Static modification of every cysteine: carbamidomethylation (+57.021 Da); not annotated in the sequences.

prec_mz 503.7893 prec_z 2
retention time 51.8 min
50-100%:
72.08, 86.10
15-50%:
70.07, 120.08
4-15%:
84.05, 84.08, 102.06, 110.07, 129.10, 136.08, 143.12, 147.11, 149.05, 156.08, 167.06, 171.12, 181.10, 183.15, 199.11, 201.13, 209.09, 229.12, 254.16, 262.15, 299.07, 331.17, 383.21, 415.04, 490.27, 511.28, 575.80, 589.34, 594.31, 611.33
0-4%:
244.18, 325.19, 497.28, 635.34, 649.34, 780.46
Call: unassigned
Observed mass: 1005.564 Da

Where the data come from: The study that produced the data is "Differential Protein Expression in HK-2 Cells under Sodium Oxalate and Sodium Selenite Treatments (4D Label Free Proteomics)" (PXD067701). organism=Homo sapiens. For digestion, trypsin was used. Setup: Q Exactive, HCD.